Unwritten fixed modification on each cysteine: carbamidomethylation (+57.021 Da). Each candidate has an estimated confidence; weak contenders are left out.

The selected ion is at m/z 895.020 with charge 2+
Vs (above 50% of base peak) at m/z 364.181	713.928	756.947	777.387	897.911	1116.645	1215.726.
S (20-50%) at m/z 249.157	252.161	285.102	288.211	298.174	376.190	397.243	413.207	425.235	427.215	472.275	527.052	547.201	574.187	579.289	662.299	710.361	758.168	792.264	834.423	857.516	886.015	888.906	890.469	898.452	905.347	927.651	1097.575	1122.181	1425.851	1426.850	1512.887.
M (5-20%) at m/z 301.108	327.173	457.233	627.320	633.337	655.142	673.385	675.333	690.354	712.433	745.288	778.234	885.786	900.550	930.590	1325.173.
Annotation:
1116.65  y10
1215.73  y11
364.18  b3
756.95  y14++
298.17  LSP internal
397.24  SPLV internal
1426.85  y13 M+1
1512.89  y14
425.24  PLVD internal
886.02  p-H2O++
249.16  a2
1425.85  y13
472.28  y4-H2O
930.59  y8
673.39  b6
Best candidate: YLSPLVDATLLLLTEK (90%)
Modified residues: none; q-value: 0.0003; Observed mass: 1788.025 Da; Residues the ladder does not order: Y1-L2, P4-L5, D7-A8, T9-K16

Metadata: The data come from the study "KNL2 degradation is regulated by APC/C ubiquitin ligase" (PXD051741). The origin of the sample is Arabidopsis thaliana. Proteins were cut into peptides with trypsin. Spectrometer: maXis.